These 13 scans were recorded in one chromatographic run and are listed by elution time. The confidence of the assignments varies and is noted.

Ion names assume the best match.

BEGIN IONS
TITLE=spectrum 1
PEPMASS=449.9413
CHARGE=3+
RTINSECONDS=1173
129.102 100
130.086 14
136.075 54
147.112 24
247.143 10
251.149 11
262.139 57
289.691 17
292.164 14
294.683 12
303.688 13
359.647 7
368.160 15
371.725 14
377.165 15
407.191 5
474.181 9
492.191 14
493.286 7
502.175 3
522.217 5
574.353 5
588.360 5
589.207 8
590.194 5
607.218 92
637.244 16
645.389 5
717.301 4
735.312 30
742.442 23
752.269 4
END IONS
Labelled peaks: y(1)-H2O = 129.102, y(1)-NH3 = 130.086, y(1) = 147.112, b(4)++ = 247.143, b(2) = 251.149, b(5)-H2O++ = 294.683, b(5)++ = 303.688, y(7)++ = 371.725, b(4) = 493.286, y(5) = 574.353, b(5)-H2O = 588.360, y(6) = 645.389, y(7) = 742.442
Putative peptide: HLNKLPANITVK
ID confidence: very strong, 99%
Calculated mass: 1346.8034 Da
Precursor mass error: -1.0 ppm
Bonds covered: 6 of 11
Likely interfering peptide: TTDFGDDK [z=2] - y(2) = 262.139, y(3) = 377.165, b(5) = 522.217, b(6) = 637.244, b(7) = 752.269

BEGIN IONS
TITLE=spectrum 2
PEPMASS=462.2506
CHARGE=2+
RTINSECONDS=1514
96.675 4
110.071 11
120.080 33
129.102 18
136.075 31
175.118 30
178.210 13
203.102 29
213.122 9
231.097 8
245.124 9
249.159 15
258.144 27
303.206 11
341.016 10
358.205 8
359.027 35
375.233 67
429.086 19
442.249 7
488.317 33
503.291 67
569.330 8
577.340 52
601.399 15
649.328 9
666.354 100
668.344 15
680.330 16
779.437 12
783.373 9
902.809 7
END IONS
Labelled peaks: imm Y = 136.075, y(1) = 175.118, b(3) = 258.144, y(3)-NH3 = 358.205, y(3) = 375.233, y(4) = 503.291, y(5)-NH3 = 649.328, y(5) = 666.354, y(6) = 779.437
Putative peptide: SGLYQSLR
ID confidence: very strong, 99%
Calculated mass: 922.4872 Da
Precursor mass error: -0.6 ppm
Bonds covered: 5 of 7

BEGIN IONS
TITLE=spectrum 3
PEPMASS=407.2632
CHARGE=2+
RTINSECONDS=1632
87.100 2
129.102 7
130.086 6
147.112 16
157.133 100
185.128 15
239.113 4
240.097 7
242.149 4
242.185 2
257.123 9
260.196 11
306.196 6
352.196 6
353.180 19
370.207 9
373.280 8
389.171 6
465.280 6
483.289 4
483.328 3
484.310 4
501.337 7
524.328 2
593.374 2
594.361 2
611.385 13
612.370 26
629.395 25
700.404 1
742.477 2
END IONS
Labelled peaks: y(1)-H2O = 129.102, y(1)-NH3 = 130.086, y(1) = 147.112, a(2) = 157.133, b(2) = 185.128, IQ internal = 242.149, y(2)-H2O = 242.185, QQ internal = 257.123, y(2) = 260.196, IQQ internal = 370.207, y(3) = 373.280, IQQL internal = 483.289, y(4)-H2O = 483.328, y(4)-NH3 = 484.310, y(4) = 501.337, y(5)-NH3 = 612.370, y(5) = 629.395, y(6) = 742.477
Putative peptide: AIQQLLK
ID confidence: very strong, 99%
Calculated mass: 812.5120 Da
Precursor mass error: -0.2 ppm
Bonds covered: 6 of 6

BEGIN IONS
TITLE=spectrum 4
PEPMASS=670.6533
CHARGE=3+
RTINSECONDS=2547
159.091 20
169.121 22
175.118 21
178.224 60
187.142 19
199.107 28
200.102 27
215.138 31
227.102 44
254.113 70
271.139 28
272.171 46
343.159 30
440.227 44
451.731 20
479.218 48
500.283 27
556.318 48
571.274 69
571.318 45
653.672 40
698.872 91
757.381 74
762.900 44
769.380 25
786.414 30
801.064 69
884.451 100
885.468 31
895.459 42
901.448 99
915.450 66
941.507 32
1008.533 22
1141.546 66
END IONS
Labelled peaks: y(1) = 175.118, b(2)-H2O = 254.113, y(2) = 272.171, b(3) = 343.159, y(4) = 500.283, y(11)++ = 571.274, y(5) = 571.318, y(7) = 757.381, y(9) = 915.450, y(11) = 1141.546
Putative peptide: (+42.01)-TQADNSPLPESAGEAEVPR
ID confidence: strong, 90%
Calculated mass: 2008.9338 Da
Precursor mass error: +2.1 ppm
Bonds covered: 8 of 18

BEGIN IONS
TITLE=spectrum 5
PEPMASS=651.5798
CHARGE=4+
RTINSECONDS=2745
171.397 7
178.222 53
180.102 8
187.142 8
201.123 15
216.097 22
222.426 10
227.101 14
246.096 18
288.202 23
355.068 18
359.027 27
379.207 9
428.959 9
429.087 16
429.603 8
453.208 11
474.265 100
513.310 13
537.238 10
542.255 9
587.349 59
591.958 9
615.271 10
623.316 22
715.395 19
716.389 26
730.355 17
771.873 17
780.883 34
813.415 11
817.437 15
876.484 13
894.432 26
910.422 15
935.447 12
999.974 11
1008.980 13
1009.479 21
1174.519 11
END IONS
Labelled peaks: b(2) = 201.123, PE internal = 227.101, y(2) = 288.202, b(4) = 453.208, y(4) = 474.265, y(5) = 587.349, b(6) = 623.316, y(6) = 716.389, b(14)++ = 730.355, b(15)-H2O++ = 771.873, b(15)++ = 780.883, y(7) = 817.437, b(9) = 910.422, b(18)-H2O++ = 935.447, b(19)-H2O++ = 999.974, b(19)++ = 1008.980, b(19)++ isotope = 1009.479
Putative peptide: TVHDAVSEAIGEHITPETELGELR
ID confidence: strong, 90%
Calculated mass: 2602.2875 Da
Precursor mass error: +1.0 ppm
Bonds covered: 11 of 23

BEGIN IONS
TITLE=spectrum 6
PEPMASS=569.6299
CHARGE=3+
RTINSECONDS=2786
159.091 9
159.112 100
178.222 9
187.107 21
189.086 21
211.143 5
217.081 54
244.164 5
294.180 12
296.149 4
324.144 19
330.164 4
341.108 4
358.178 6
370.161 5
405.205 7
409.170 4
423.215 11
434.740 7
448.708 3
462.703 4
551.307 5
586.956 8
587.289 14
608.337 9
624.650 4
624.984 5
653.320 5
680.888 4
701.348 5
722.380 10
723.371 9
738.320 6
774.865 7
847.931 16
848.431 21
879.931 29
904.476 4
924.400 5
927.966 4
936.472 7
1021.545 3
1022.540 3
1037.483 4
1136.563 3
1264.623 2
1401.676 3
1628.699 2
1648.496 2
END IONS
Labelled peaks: imm W = 159.091, a(2) = 159.112, b(2) = 187.107, y(2) = 244.164, LTD internal = 330.164, y(8)++ = 434.740, b(6) = 653.320
Putative peptide: SVHLTDWPEADVLPK
ID confidence: strong, 90%
Calculated mass: 1705.8675 Da
Precursor mass error: +0.2 ppm
Bonds covered: 4 of 14
Likely interfering peptide: SVSELPIM(+15.99)HQDWLNGKEFK [z=4] - y(2) = 294.180, y(5) = 608.337, y(6) = 722.380, y(8) = 1021.545, y(9) = 1136.563, y(10) = 1264.623, y(11) = 1401.676

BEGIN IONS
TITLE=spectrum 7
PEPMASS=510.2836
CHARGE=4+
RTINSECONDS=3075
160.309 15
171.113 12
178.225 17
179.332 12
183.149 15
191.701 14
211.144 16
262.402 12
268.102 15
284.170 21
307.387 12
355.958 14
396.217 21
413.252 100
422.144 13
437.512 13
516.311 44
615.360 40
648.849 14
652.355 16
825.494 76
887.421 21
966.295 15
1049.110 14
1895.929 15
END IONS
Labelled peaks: b(2) = 171.113, PL-CO internal = 183.149, PL internal = 211.144, y(2) = 284.170, y(7)++ = 413.252, y(5) = 615.360, y(7) = 825.494, b(8) = 887.421
Putative peptide: VAEKWADSLGGVPLAFIHK
ID confidence: strong, 90%
Calculated mass: 2037.1047 Da
Precursor mass error: +0.3 ppm
Bonds covered: 5 of 18

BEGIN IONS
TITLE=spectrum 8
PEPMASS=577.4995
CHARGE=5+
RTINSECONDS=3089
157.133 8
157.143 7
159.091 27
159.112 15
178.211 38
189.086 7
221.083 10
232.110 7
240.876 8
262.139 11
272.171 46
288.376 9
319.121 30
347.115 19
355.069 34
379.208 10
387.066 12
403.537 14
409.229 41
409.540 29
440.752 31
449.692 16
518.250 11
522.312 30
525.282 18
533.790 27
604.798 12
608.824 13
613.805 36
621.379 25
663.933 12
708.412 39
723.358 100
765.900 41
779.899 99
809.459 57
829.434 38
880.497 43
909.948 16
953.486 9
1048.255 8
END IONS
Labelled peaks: a(2) = 157.133, imm W = 159.091, TS internal = 189.086, y(2) = 272.171, C(+57.02)W-CO internal = 319.121, C(+57.02)W internal = 347.115, b(4) = 379.208, y(3) = 409.229, y(10)+++ = 409.540, y(8)++ = 440.752, y(4) = 522.312, y(9)-NH3++ = 525.282, y(9)++ = 533.790, y(10)-H2O++ = 604.798, b(13)++ = 608.824, y(10)++ = 613.805, y(5) = 621.379, y(6) = 708.412, b(16)++ = 723.358, b(17)++ = 779.899, y(7) = 809.459, b(18)++ = 829.434, y(8) = 880.497
Putative peptide: ALGHTSATLVGHADGGLVC(+57.02)WATSVLHPR
ID confidence: strong, 90%
Calculated mass: 2882.4610 Da
Precursor mass error: +0.0 ppm
Bonds covered: 13 of 27

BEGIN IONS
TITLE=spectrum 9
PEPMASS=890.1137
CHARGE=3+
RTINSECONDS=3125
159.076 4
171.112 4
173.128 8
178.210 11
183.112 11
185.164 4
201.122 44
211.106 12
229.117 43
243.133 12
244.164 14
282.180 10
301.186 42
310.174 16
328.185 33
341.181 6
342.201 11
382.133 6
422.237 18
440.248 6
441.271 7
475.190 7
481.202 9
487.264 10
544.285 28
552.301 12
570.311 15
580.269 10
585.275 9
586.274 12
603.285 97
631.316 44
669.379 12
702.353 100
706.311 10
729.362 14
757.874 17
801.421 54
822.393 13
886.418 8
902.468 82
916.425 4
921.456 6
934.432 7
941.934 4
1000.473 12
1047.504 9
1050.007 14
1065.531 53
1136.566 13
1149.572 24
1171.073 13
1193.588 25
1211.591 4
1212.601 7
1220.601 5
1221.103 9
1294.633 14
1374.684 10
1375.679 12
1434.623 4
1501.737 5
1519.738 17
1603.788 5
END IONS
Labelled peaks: TG internal = 159.076, VA internal = 171.112, a(2) = 201.122, b(2)-H2O = 211.106, b(2) = 229.117, LE internal = 243.133, y(2) = 244.164, y(3) = 301.186, b(3)-H2O = 310.174, b(3) = 328.185, VLE internal = 342.201, EHD internal = 382.133, b(4) = 441.271, VEHD internal = 481.202, y(4) = 487.264, y(5) = 544.285, b(5)-H2O = 552.301, b(5) = 570.311, y(6) = 631.316, b(6) = 669.379, y(7) = 702.353, b(13)-H2O++ = 729.362, b(14)-H2O++ = 757.874, y(8) = 801.421, y(17)++ = 886.418, y(9) = 902.468, y(18)-H2O++ = 941.934, y(19)++ = 1000.473, y(20)++ = 1050.007, y(10) = 1065.531, y(11) = 1136.566, b(10) = 1149.572, y(22)++ = 1171.073, y(12) = 1193.588, y(23)-H2O++ = 1211.591, y(23)++ = 1220.601, y(23)++ isotope = 1221.103, y(13) = 1294.633, b(12) = 1374.684, b(12) isotope = 1375.679, y(15)-H2O = 1501.737, y(15) = 1519.738, b(15) = 1603.788
Putative peptide: EVVLEVVEHDPQTGAYTVASGWGPK
ID confidence: very strong, 99%
Calculated mass: 2667.3180 Da
Precursor mass error: +0.5 ppm
Bonds covered: 19 of 24

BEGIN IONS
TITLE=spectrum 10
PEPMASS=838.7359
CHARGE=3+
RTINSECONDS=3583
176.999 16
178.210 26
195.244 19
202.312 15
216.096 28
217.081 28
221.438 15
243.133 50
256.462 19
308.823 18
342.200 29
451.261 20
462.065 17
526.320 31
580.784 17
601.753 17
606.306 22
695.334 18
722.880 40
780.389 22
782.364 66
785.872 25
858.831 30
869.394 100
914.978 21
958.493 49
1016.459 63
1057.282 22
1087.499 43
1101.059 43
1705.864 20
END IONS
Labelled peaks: SE internal = 217.081, b(2) = 243.133, b(3) = 342.200, y(3) = 451.261, b(5) = 526.320, y(5) = 695.334, y(6) = 782.364, y(14)++ = 785.872, y(7) = 869.394, y(8) = 1016.459, y(9) = 1087.499
Putative peptide: LEVLASESDPAVSEAFSSEDYLR
ID confidence: strong, 90%
Calculated mass: 2513.1809 Da
Precursor mass error: +2.0 ppm
Bonds covered: 10 of 22

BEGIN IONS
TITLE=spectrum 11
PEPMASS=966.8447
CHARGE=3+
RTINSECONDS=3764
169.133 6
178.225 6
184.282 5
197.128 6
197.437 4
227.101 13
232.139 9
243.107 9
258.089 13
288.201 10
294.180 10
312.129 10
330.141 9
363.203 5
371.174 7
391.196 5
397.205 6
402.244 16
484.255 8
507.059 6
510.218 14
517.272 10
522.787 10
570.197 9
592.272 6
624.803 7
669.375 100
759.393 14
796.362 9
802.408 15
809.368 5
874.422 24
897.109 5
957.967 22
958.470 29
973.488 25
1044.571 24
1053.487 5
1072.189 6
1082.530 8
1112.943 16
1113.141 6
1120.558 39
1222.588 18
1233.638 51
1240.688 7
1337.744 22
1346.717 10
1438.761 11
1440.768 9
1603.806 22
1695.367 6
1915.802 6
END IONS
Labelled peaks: PPV internal = 294.180, b(4) = 397.205, y(10)++ = 522.787, y(13)++ = 669.375, y(10) = 1044.571, b(12) = 1222.588, y(12) = 1240.688, y(13) = 1337.744
Putative peptide: (+42.01)-SAPVIDKPEAGDPELPPVPEGAVMVTLK
ID confidence: weak, 60%
Likely interfering peptide: QNSPC(+57.02)IIFVDEIDAVGR [z=2] - y(2) = 232.139, b(2) = 243.107, b(3) = 330.141, y(4) = 402.244, y(5) = 517.272, y(7) = 759.393, y(8) = 874.422, y(9) = 973.488, y(10) = 1120.558, y(11) = 1233.638, y(12) = 1346.717, y(14) = 1603.806

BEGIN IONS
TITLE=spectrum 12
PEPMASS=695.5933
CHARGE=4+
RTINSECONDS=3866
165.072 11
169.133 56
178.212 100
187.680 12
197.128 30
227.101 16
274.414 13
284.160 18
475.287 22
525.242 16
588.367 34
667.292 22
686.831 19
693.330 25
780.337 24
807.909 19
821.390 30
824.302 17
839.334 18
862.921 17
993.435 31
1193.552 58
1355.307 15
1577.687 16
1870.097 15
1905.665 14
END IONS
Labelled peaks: y(5) = 475.287, y(6) = 588.367, b(10)++ = 667.292, b(12)++ = 780.337
Putative peptide: ADWKHM(+15.99)WSFQPEIQDYLLGVTAK
ID confidence: weak, 60%

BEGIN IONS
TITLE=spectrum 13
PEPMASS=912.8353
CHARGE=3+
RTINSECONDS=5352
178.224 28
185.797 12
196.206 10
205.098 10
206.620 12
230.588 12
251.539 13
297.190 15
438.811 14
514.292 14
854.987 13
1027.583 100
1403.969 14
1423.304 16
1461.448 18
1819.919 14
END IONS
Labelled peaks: y(11)++ = 514.292, b(10) = 1027.583
Putative peptide: LDGLDSLLSIVQMPAGVPVATVSIGGAR
ID confidence: weak, 60%

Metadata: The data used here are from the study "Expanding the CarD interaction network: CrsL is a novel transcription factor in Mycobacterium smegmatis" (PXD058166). Derived from Mycolicibacterium smegmatis. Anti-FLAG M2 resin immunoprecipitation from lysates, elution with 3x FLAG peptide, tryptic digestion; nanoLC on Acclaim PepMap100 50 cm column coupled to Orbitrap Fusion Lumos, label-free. Sample details: material: cells; genotype: ApeB-FLAG; treatment: anhydrotetracycline induction; dose: 10 ng/mL anhydrotetracycline; time: stationary phase (24 h); medium: Middlebrook 7H9 with 0.2% glycerol and 0.05% Tween 80; extract: anti-FLAG immunoprecipitation eluate. Cleavage enzyme: trypsin. MS instrument: Orbitrap Fusion Lumos | fragmentation: HCD.